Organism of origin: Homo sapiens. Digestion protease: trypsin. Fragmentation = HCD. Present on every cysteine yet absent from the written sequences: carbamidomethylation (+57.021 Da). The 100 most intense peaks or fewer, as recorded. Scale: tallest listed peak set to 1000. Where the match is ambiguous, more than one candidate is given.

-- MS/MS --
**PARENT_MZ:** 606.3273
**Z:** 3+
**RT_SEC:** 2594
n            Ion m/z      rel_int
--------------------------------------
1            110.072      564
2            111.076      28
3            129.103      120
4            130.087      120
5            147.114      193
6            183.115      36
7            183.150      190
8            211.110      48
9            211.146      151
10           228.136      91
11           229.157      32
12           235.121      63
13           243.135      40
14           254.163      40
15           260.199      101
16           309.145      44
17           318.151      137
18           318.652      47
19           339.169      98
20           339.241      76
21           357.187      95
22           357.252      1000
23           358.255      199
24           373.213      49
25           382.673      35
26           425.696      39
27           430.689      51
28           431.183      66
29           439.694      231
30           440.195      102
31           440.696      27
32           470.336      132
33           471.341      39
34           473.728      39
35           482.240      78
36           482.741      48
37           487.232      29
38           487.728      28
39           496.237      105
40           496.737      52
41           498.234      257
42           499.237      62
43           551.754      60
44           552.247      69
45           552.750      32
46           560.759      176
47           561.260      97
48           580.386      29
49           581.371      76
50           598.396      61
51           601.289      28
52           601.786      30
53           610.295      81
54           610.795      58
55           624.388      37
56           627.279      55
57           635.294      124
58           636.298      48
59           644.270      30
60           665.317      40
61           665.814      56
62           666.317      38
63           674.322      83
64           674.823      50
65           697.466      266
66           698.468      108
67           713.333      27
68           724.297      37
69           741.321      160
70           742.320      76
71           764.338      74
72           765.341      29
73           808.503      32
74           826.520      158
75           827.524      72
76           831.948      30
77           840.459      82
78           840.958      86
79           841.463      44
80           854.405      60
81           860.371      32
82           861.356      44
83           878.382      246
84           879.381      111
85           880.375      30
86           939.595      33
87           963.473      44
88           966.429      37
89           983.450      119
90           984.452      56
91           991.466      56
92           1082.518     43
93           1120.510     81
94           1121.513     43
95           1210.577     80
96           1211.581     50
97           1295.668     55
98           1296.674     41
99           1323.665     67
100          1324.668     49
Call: HPREDENLEVQIPLK (0.99)
Precursor error: +6.7 ppm; Backbone bonds with an ion: 12 of 14; Protein: Protocadherin-20 (PCDH20, Q8N6Y1); Position in protein: 919-933; Precursor neutral mass: 1815.960 Da; Residues whose order the peaks leave open: R3-D5
Explained peaks: 110.072 (imm(H)), 111.076 (imm(H) M+1), 129.103 (y1-H2O), 130.087 (y1-NH3), 147.114 (y1), 183.150 (int IP-CO), 211.146 (int IP), 228.136 (int NL), 235.121 (b2), 243.135 (int LE), 254.163 (int PR), 260.199 (y2), 309.145 (b5-H2O++), 318.151 (b5++), 318.652 (b5++ M+1), 339.241 (y3-H2O), 357.252 (y3), 358.255 (y3 M+1), 373.213 (b3-H2O), 382.673 (b6++), 430.689 (b7-H2O++), 431.183 (b7-NH3++), 439.694 (b7++), 440.195 (b7++ M+1), 440.696 (b7++ M+2), 470.336 (y4), 471.341 (y4 M+1), 487.232 (b8-H2O++), 487.728 (b8-NH3++), 496.237 (b8++), 496.737 (b8++ M+1), 498.234 (int PRED), 499.237 (int PRED M+1), 551.754 (b9-H2O++), 552.247 (b9-NH3++), 552.750 (b9-NH3++ M+1), 560.759 (b9++), 561.260 (b9++ M+1), 581.371 (y5-NH3), 598.396 (y5), 601.289 (b10-H2O++), 601.786 (b10-H2O++ M+1), 610.295 (b10++), 610.795 (b10++ M+1), 627.279 (int PREDE), 635.294 (b5), 636.298 (b5 M+1), 665.317 (b11-H2O++), 665.814 (b11-NH3++), 666.317 (b11-NH3++ M+1), 674.322 (b11++), 674.823 (b11++ M+1), 697.466 (y6), 698.468 (y6 M+1), 741.321 (int PREDEN), 742.320 (int PREDEN M+1), 764.338 (b6), 765.341 (b6 M+1), 808.503 (y7-H2O), 831.948 (y14-NH3++), 840.459 (y14++), 840.958 (y14++ M+1), 841.463 (y14++ M+2), 860.371 (b7-H2O), 861.356 (b7-NH3), 878.382 (b7), 879.381 (b7 M+1), 939.595 (y8), 963.473 (a8), 991.466 (b8), 1120.510 (b9), 1121.513 (b9 M+1)